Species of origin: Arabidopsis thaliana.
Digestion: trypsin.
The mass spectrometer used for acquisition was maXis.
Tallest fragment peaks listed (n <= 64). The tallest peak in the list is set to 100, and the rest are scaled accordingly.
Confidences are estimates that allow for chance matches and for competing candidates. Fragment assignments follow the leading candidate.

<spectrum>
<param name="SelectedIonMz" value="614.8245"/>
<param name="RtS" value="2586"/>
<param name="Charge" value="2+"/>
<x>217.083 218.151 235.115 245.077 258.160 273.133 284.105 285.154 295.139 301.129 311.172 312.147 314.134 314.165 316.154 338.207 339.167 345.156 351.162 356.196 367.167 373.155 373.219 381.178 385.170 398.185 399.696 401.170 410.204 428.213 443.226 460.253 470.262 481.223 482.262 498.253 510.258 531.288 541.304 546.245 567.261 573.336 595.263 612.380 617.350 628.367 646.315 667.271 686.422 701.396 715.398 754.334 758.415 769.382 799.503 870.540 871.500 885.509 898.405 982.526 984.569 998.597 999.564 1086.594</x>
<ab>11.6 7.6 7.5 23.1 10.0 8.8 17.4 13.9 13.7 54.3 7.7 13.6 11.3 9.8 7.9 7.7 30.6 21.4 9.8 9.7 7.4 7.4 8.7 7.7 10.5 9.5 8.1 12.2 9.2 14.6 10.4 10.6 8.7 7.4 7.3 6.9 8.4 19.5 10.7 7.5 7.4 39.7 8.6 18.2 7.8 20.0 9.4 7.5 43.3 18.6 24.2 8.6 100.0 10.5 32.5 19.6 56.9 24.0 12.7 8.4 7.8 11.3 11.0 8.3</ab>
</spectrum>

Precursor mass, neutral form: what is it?
1227.634 Da; that is (m/z − 1.00728) times 2.

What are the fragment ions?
{"715.398": "y7", "885.509": "y9", "245.077": "b2", "628.367": "y6", "898.405": "b9", "401.170": "b4", "217.083": "a2", "769.382": "b8", "316.154": "a3", "984.569": "y10", "218.151": "y2"}

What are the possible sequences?
DEVGLSPAELAK
Match confidence: 0.99
Other candidates: none

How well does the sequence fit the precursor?
The m/z calculates to 614.8246, so the error is -0.2 ppm.

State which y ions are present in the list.
y2, y6, y7, y9 and y10.